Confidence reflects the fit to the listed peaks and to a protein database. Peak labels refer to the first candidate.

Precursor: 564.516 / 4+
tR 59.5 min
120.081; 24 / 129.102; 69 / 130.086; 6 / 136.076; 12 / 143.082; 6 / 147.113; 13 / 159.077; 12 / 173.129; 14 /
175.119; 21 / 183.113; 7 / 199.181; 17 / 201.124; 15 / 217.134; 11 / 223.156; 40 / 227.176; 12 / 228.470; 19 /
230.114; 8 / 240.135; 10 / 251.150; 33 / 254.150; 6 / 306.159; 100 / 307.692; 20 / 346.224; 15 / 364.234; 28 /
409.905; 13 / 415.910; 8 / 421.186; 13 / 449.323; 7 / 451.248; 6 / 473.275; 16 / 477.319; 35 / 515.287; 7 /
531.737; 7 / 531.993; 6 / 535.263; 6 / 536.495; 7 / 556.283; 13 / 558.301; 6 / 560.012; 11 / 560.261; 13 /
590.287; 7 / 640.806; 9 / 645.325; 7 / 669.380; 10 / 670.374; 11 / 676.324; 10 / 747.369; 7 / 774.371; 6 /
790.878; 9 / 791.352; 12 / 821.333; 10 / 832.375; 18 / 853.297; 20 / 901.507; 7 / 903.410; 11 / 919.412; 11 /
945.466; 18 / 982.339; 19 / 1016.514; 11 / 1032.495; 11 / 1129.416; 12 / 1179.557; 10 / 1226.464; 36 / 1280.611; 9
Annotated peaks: 120.081 imm F | 175.119 y1 | 223.156 a2 | 251.150 b2 | 307.692 b5^2 | 346.224 b3-18 | 364.234 b3 | 449.323 a4 | 451.248 b8^2 | 477.319 b4 | 560.012 precursor-18^4 | 560.261 precursor-17^4 | 821.333 y14^2 | 853.297 y7 | 982.339 y8 | 1129.416 y9 | 1226.464 y10
Interpretation: HILIHTGEKPFECDICD(-18.01)M(+15.99)R - 0.45; or HILIHTGEKPFECD(-18.01)ICDM(+15.99)R - 0.45
The peaks do not settle the modification site.
Source protein: Zinc finger protein 740 (ZNF740, Q8NDX6) | Protein positions: 119-137 | Precursor neutral mass: 2254.035 Da

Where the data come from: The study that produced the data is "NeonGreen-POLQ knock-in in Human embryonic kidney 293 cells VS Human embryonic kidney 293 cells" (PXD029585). Sample source (organism): Homo sapiens. Proteins were digested with trypsin. These are HCD spectra acquired on Orbitrap Exploris 480.